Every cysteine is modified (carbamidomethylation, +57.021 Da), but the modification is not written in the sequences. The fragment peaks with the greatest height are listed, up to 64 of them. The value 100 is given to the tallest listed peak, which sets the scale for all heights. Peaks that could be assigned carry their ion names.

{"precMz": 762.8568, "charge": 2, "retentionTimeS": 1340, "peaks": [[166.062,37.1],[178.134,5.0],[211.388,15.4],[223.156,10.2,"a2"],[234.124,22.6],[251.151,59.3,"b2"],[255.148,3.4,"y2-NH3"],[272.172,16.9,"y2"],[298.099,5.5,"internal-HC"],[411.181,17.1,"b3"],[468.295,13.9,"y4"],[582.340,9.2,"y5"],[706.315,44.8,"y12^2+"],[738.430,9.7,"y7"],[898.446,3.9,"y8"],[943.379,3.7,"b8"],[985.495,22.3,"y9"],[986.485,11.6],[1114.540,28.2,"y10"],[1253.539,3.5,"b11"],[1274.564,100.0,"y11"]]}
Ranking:
* IHCESCGVNPVPR, 99%
Modified residues: only the fixed ones
Molecular formula: C62H101N21O20S2
Calculated monoisotopic mass: 1523.6973 Da
Precursor error: +1.1 ppm
Matched intensity: 79%
Bond coverage: 9 of 12
Source protein: Leucine--tRNA ligase (leuS, Q57B80)
Species: Brucella abortus
Neutral mass: 1523.699 Da
Peptide ends: one end was not made by the enzyme
Order not shown by the fragments: G7-V8, P10-V11, P12-R13

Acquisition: The specimen is from Brucella abortus. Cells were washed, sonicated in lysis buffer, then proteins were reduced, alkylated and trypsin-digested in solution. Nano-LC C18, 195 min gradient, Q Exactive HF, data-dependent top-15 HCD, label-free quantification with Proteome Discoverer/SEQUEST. Enzyme: trypsin.